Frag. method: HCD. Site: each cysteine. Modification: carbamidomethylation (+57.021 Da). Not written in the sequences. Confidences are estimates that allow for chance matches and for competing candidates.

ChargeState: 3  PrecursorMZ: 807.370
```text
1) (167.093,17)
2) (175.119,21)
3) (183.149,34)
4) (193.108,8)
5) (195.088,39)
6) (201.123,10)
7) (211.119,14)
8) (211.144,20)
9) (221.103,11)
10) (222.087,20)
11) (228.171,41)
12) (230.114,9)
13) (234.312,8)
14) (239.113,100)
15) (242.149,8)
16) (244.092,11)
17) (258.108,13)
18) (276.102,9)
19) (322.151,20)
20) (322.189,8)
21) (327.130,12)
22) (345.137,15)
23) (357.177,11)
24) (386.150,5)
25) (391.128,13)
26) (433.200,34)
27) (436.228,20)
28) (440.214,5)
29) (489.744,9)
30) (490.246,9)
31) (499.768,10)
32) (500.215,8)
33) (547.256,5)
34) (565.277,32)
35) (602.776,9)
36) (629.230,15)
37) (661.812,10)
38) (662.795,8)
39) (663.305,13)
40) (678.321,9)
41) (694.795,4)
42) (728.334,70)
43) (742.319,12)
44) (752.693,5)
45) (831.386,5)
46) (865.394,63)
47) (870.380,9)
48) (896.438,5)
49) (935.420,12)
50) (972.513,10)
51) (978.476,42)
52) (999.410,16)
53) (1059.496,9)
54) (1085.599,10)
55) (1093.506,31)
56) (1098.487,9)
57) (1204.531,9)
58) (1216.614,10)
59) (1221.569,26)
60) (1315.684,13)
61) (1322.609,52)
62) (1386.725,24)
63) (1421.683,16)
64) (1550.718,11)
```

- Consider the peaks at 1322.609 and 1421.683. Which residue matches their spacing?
  They sit 99.074 apart, and that matches valine (V) (residue mass 99.068).

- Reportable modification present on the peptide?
  Yes, it carries oxidation on M3.

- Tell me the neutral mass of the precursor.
  Result 2419.088 Da; calc: (m/z − 1.00728) × 3.

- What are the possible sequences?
  THM[+15.9949]QDLQEVTQDLHYENFR
Certainty: almost certain, 99%
Competing matches: -

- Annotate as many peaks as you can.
  y1 at 175.119 | internal-VT at 201.123 | a2 at 211.119 | b2-H2O at 221.103 | internal-TQ at 230.114 | b2 at 239.113 | internal-LQ at 242.149 | internal-QD at 244.092 | internal-QE at 258.108 | internal-M[+15.9949]Q at 276.102 | b3-CH4SO at 322.151 | y2 at 322.189 | internal-QDL at 357.177 | b3 at 386.150 | internal-M[+15.9949]QD at 391.128 | y6++ at 433.200 | y3 at 436.228 | y7++ at 489.744 | y7++ isotope at 490.246 | b8++ at 500.215 | y8++ at 547.256 | y4 at 565.277 | y9-NH3++ at 602.776 | b5 at 629.230 | y10++ at 661.812 | b6-CH4SO at 678.321 | y5 at 728.334 | b6 at 742.319 | y13-NH3++ at 831.386 | y6 at 865.394 | b7 at 870.380 | y14++ at 896.438 | b8-CH4SO at 935.420 | y7 at 978.476 | b8 at 999.410 | y8 at 1093.506 | b9 at 1098.487 | y9-NH3 at 1204.531 | y9 at 1221.569 | y10 at 1322.609 | y11 at 1421.683 | y12 at 1550.718

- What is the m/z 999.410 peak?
  Assignment for m/z 999.410: b8, i.e. the first 8 residues (THMQDLQE), charge 1+.

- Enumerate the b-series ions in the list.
  b2, b3, b5, b6, b7, b8 and b9.

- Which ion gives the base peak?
  m/z 239.113 is identified as b2, representing the first 2 residues (TH), charge 1+.